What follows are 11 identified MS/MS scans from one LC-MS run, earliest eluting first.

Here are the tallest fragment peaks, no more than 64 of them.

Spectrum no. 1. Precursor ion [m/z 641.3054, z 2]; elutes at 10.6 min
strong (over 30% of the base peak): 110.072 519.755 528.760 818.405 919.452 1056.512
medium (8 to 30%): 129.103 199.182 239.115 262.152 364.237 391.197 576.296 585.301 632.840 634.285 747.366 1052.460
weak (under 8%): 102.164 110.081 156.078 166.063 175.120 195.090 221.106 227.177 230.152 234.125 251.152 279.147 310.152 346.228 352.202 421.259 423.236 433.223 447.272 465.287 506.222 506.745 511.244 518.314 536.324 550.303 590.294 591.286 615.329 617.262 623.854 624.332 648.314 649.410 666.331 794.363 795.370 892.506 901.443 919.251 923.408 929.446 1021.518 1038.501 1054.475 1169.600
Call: TKEEEDEFVR (probable); else KTEEEDEFVR (unlikely)
The peaks leave doubt about the order of one residue pair.
Share of listed intensity explained: 4%
Measured neutral mass: 1280.596 Da
Annotated peaks for the first candidate: [(175.120, "y1 +R"), (421.259, "y3 +FV"), (550.303, "y4 +E"), (794.363, "y6 +ED"), (923.408, "y7 +E"), (1052.460, "y8 +E"), (230.152, "b2 +TK")]
Likely co-fragmented peptide: IIHTALQDESR, 2+, precursor 641.84. Ions: b2 227.177, y2 262.152, b3 364.237, y3 391.197, b4 465.287, y4 506.222, b5 536.324, y5 634.285, b6 649.410, y6 747.366, y7 818.405, y8 919.452, y9 1056.512, y10 1169.600

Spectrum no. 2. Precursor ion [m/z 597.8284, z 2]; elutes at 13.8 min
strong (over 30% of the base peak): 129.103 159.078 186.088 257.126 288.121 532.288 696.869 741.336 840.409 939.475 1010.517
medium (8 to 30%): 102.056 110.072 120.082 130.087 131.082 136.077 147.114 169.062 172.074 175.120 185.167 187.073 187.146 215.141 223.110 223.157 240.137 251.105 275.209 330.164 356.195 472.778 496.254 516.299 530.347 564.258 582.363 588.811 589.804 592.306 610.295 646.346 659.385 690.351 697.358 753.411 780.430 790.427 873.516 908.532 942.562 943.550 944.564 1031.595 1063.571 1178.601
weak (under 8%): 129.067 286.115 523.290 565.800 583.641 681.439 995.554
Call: YSATLEQVKR (probable)
Share of listed intensity explained: 15%
Measured neutral mass: 1193.642 Da
Annotated peaks: [(175.120, "y1 +R"), (530.347, "y4 +QVK"), (659.385, "y5 +E"), (873.516, "y7 +TL"), (944.564, "y8 +A"), (472.778, "y8++"), (1031.595, "y9 +S"), (516.299, "y9++"), (251.105, "b2 +YS"), (223.110, "a2"), (588.811, "precursor-H2O++"), (102.056, "Imm-E"), (136.077, "Imm-Y")]
Likely co-fragmented peptide: GQAVVMNTYGR, 2+, precursor 598.30. Ions: b2 186.088, b3 257.126, b4 356.195, y4 496.254, y5 610.295, y6 741.336, y7 840.409, y8 939.475, y9 1010.517

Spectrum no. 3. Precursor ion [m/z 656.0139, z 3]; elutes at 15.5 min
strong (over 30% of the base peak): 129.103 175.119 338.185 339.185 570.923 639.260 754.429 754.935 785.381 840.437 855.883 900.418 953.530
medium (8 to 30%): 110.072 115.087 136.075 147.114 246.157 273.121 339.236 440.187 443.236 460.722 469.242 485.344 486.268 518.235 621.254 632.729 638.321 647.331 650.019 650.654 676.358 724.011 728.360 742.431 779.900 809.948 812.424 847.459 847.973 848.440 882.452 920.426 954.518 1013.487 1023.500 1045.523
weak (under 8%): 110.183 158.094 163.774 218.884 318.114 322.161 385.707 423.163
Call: ALGRGENAAIIDGNQPVDR (probable)
Share of listed intensity explained: 26%
Measured neutral mass: 1965.020 Da
Annotated peaks: [(175.119, "y1 +R"), (486.268, "y4 +PVD"), (728.360, "y6 +NQ"), (785.381, "y7 +G"), (900.418, "y8 +D"), (1013.487, "y9 +I"), (840.437, "b9"), (953.530, "b10 +I"), (158.094, "y1-NH3"), (273.121, "y2-NH3"), (469.242, "y4-NH3"), (882.452, "y17-H2O++")]

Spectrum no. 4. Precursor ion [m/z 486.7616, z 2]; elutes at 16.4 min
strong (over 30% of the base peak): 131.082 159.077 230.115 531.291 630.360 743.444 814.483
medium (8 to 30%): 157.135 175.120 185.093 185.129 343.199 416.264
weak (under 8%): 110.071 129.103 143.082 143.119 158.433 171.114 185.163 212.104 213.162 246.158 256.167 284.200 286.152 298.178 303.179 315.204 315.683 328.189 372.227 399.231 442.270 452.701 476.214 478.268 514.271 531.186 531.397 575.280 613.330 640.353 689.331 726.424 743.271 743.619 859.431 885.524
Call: IGINVDDAR (probable)
Share of listed intensity explained: 5%
Measured neutral mass: 971.509 Da
Annotated peaks: [(175.120, "y1 +R"), (246.158, "y2 +A"), (476.214, "y4 +DD"), (575.280, "y5 +V"), (689.331, "y6 +N"), (859.431, "y8 +GI"), (171.114, "b2 +IG"), (284.200, "b3 +I"), (143.119, "a2")]
Likely co-fragmented peptide: SAALVDIQR, 2+, precursor 486.78. Ions: b2 159.077, b3 230.115, y2 303.179, b4 343.199, y3 416.264, b5 442.270, y4 531.291, y5 630.360, y6 743.444, y7 814.483, y8 885.524

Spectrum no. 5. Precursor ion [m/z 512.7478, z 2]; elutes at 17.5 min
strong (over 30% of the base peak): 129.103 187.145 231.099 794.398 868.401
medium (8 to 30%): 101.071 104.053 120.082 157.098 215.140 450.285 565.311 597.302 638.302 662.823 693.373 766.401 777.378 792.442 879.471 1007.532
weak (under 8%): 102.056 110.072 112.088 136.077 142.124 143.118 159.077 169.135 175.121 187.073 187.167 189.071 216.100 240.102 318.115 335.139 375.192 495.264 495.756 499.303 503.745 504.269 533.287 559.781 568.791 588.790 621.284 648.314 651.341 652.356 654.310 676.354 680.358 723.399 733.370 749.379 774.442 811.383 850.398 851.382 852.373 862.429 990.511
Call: GVGYRFNPD (confident)
Share of listed intensity explained: 50%
Measured neutral mass: 1023.481 Da
Annotated peaks: [(231.099, "y2 +PD"), (648.314, "y5 +RFN"), (811.383, "y6 +Y"), (868.401, "y7 +G"), (157.098, "b2 +GV"), (533.287, "b5 +GYR"), (680.358, "b6 +F"), (794.398, "b7 +N"), (850.398, "y7-H2O"), (851.382, "y7-NH3"), (777.378, "b7-NH3"), (129.103, "a2"), (766.401, "a7"), (503.745, "precursor-H2O++"), (112.088, "Imm-R-NH3"), (120.082, "Imm-F"), (136.077, "Imm-Y")]
Likely co-fragmented peptide: TIMGEQSVQDFRK, 3+, precursor 513.60. Ions: b2 215.140, y3 450.285, y4 565.311, y5 693.373, y6 792.442, y7 879.471, y8 1007.532

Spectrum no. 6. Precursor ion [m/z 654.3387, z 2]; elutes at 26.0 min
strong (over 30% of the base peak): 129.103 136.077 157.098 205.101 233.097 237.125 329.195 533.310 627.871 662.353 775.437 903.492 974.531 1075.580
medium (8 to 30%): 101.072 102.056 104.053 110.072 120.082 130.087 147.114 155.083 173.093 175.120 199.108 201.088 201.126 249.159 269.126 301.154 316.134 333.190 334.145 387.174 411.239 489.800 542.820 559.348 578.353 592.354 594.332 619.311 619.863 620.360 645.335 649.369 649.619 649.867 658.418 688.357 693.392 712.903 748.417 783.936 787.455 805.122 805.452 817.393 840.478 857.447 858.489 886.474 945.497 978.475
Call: TMTAQLESLTGR (confident)
Share of listed intensity explained: 41%
Measured neutral mass: 1306.663 Da
Annotated peaks: [(175.120, "y1 +R"), (333.190, "y3 +TG"), (533.310, "y5 +SL"), (662.353, "y6 +E"), (775.437, "y7 +L"), (903.492, "y8 +Q"), (974.531, "y9 +A"), (1075.580, "y10 +T"), (233.097, "b2 +TM"), (334.145, "b3 +T"), (886.474, "y8-NH3"), (316.134, "b3-H2O"), (387.174, "b4-H2O"), (205.101, "a2"), (645.335, "precursor-H2O++"), (301.154, "int. TAQ"), (101.072, "Imm-Q"), (102.056, "Imm-E"), (104.053, "Imm-M")]

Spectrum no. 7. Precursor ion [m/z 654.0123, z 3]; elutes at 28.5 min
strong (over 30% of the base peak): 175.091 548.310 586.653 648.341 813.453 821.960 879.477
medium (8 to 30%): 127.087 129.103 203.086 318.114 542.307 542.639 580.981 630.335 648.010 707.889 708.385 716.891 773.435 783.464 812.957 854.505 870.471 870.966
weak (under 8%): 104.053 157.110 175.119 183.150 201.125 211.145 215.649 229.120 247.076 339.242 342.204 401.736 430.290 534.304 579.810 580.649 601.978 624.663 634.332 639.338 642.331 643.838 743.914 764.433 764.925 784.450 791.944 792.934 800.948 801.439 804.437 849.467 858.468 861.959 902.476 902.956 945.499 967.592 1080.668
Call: AMDPLKELMERTDRVR (probable)
Share of listed intensity explained: 73%
Measured neutral mass: 1959.015 Da
Annotated peaks: [(175.119, "y1 +R"), (430.290, "y3 +RV"), (215.649, "y3++"), (401.736, "y6++ +RTD"), (716.891, "y11++"), (773.435, "y12++ +L"), (821.960, "y13++ +P"), (548.310, "y13+++"), (879.477, "y14++ +D"), (586.653, "y14+++"), (630.335, "y15+++ +M"), (203.086, "b2 +AM"), (318.114, "b3 +D"), (157.110, "y1-H2O"), (784.450, "y6-H2O"), (579.810, "y9-NH3++"), (643.838, "y10-H2O++"), (707.889, "y11-H2O++"), (708.385, "y11-NH3++"), (764.433, "y12-H2O++"), (764.925, "y12-NH3++"), (812.957, "y13-H2O++"), (813.453, "y13-NH3++"), (870.471, "y14-H2O++"), (870.966, "y14-NH3++"), (175.091, "a2"), (648.010, "precursor-H2O+++"), (648.341, "precursor-NH3+++"), (183.150, "int. PL-CO"), (211.145, "int. PL"), (247.076, "int. MD"), (339.242, "int. PLK"), (104.053, "Imm-M")]
Likely co-fragmented peptide: EVLIAPDTPILK, 2+, precursor 654.90. Ions: b2 229.120, b3 342.204, y7 783.464, y8 854.505, y9 967.592, y10 1080.668

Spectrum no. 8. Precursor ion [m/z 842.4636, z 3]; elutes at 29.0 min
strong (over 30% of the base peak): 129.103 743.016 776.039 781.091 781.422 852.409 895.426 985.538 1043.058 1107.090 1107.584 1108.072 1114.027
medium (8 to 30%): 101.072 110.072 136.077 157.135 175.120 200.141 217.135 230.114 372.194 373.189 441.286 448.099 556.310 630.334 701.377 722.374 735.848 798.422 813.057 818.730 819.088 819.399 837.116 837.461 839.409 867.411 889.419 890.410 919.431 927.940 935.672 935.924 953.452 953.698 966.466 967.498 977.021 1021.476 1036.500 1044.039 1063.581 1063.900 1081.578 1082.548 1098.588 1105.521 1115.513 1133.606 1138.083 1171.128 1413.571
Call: ALKQDPAQAERIYNLIALNGGNR (probable)
Share of listed intensity explained: 38%
Measured neutral mass: 2524.369 Da
Annotated peaks: [(175.120, "y1 +R"), (630.334, "y6"), (701.377, "y7 +A"), (837.461, "y15++"), (985.538, "y18++ +PAQ"), (1043.058, "y19++ +D"), (1107.090, "y20++ +Q"), (1171.128, "y21++ +K"), (781.091, "y21+++"), (441.286, "b4"), (556.310, "b5 +D"), (977.021, "y18-NH3++"), (1098.588, "y20-NH3++"), (1081.578, "b20-H2O++"), (157.135, "a2"), (101.072, "Imm-Q"), (136.077, "Imm-Y"), (781.422, "y21+++ iso1"), (1107.584, "y20++ iso1")]

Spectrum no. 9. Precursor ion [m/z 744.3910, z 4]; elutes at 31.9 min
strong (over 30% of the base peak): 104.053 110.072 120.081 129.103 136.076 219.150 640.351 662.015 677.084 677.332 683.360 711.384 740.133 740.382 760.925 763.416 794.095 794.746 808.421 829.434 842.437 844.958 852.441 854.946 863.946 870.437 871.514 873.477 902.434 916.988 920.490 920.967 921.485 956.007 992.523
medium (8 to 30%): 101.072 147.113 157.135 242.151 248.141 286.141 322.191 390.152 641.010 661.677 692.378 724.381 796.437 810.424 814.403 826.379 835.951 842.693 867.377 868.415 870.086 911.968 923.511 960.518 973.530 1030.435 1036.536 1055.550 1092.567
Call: QFMSTPVIMVHPNDTIADTIALM(+15.99)REK (probable)
Share of listed intensity explained: 25%
Measured neutral mass: 2973.535 Da
Annotated peaks: [(147.113, "y1 +K"), (692.378, "y5"), (763.416, "y6 +A"), (1092.567, "y9 +DTI"), (852.441, "y15++"), (920.967, "y16++ +H"), (129.103, "y1-H2O"), (960.518, "y8-NH3"), (911.968, "y16-H2O++"), (390.152, "b3-NH3"), (101.072, "a1"), (248.141, "a2"), (286.141, "int. STP"), (104.053, "Imm-M"), (110.072, "Imm-H"), (120.081, "Imm-F")]

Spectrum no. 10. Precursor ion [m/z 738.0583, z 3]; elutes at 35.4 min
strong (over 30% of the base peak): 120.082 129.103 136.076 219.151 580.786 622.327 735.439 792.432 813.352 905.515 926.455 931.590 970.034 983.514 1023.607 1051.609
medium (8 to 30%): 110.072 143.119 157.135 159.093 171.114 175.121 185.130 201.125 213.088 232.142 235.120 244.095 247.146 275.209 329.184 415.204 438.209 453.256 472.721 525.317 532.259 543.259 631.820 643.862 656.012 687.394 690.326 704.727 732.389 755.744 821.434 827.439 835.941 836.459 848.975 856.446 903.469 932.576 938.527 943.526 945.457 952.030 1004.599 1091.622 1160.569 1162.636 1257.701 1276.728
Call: VFPM(+15.99)AVQFNASVIGLTMDKK (probable)
Share of listed intensity explained: 32%
Measured neutral mass: 2211.153 Da
Annotated peaks: [(275.209, "y2 +KK"), (622.327, "y5 +TMD"), (792.432, "y7 +GL"), (905.515, "y8 +I"), (453.256, "y8++"), (1004.599, "y9 +V"), (1091.622, "y10 +S"), (983.514, "y18++"), (656.012, "y18+++"), (247.146, "b2 +VF"), (129.103, "y1-H2O"), (219.151, "a2"), (732.389, "precursor-NH3+++"), (415.204, "int. PM(+15.99)AV"), (543.259, "int. PM(+15.99)AVQ"), (120.082, "Imm-F")]

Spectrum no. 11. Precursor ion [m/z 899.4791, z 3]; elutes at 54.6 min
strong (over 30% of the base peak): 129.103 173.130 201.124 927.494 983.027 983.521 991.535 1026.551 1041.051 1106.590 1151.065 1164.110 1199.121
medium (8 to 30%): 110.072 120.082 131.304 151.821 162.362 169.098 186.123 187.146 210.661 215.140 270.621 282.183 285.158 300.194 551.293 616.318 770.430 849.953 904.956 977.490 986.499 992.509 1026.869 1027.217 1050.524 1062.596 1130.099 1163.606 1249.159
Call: SLVANMVQGVTDGFSKGLELVGVGYR (probable)
Share of listed intensity explained: 62%
Measured neutral mass: 2695.415 Da
Annotated peaks: [(551.293, "y5"), (1062.596, "y10"), (927.494, "y18++"), (991.535, "y19++ +Q"), (1041.051, "y20++ +V"), (1106.590, "y21++ +M"), (1163.606, "y22++ +N"), (1199.121, "y23++ +A"), (201.124, "b2 +SL"), (300.194, "b3 +V"), (616.318, "b6 +ANM"), (983.027, "y19-NH3++"), (282.183, "b3-H2O"), (173.130, "a2"), (186.123, "int. KG"), (285.158, "int. VAN"), (120.082, "Imm-F"), (983.521, "y19-NH3++ iso1"), (1164.110, "y22++ iso1")]

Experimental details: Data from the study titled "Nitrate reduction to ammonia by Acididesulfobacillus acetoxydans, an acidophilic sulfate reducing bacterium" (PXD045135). The analysed material came from Acididesulfobacillus acetoxydans. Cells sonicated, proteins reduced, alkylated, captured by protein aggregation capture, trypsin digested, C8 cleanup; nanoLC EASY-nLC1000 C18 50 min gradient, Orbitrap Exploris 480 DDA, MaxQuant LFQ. Conditions of this sample: strain: DSM 29876; material: cells; medium: anoxic basal medium with glycerol and yeast extract; time: mid-exponential phase; treatment: sulfate as electron acceptor (20 mM sulfate). Digestion enzyme: trypsin. MS2 spectra: HCD, acquired on Orbitrap Exploris 480.